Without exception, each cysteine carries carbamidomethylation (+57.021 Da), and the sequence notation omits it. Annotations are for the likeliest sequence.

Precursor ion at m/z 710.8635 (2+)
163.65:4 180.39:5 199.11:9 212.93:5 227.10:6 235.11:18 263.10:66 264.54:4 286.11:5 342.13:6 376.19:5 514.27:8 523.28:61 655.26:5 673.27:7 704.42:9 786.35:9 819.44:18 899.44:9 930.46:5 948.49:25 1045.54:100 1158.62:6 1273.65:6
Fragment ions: 704.42 y6 | 819.44 y7 +D | 948.49 y8 +E | 1045.54 y9 +P | 523.28 y9^2+ | 1158.62 y10 +L | 1273.65 y11 +D | 263.10 b2 +FD | 376.19 b3 +L | 514.27 y9-18^2+ | 235.11 a2 | 199.11 internal-PE-28 | 227.10 internal-PE | 342.13 internal-PED | 673.27 internal-PEDTTE
Putative peptide: FDLPEDTTELLK [99%]
Elemental formula: C64H101N13O23
Explained intensity: 87%
Bonds covered: 6 of 11
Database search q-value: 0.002
Taxon: Ramazzottius varieornatus
Observed mass: 1419.712 Da

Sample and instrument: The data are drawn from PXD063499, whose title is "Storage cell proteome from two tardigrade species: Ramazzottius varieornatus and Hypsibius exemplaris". The study's record names Ramazzottius varieornatus and Hypsibius exemplaris. Sample details: material: storage cells; treatment: starved 48 h. The digest was prepared with trypsin. Which instrument and fragmentation? Orbitrap Exploris 480 and HCD.